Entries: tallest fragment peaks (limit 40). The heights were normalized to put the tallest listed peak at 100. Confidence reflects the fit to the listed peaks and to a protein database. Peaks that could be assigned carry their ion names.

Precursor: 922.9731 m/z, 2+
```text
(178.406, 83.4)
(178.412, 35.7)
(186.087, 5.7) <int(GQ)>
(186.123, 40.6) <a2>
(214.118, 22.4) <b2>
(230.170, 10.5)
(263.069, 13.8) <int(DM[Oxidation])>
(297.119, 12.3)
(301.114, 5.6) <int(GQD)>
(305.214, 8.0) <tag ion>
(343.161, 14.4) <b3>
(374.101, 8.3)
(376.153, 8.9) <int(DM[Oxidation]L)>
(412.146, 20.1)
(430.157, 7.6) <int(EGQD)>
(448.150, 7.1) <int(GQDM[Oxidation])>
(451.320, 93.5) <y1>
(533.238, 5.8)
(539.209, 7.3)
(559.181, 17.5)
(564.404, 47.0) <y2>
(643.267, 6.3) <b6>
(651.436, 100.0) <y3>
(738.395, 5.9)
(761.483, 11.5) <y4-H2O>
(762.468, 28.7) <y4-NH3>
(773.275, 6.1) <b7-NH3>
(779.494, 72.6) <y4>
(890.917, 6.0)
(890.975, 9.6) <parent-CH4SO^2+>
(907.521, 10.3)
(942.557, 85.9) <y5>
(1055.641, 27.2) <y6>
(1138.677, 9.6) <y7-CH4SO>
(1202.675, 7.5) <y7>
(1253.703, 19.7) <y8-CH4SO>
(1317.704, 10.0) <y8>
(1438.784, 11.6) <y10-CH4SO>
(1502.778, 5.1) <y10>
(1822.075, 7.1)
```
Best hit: NVEGQDM[Oxidation]LYQSLK[TMTpro]
Estimated probability: 99%
Mods: oxidation on M7 and a TMTpro tag on K13; Formula: C73[13C]7H130N18[15N]2O27S; Error: +0.3 ppm; Cleavages seen: 10 of 12; Stretches of unproven order: N1-V2, G4-Q5

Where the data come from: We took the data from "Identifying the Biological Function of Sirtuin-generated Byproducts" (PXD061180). Sample species: Homo sapiens. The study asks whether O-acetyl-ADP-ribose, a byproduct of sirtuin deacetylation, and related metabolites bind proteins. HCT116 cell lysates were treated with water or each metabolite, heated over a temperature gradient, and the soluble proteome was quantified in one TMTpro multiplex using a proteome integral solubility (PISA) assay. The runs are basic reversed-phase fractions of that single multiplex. Peptides were generated by digestion with trypsin. Acquisition details: instrument Orbitrap Fusion Lumos, fragmentation HCD.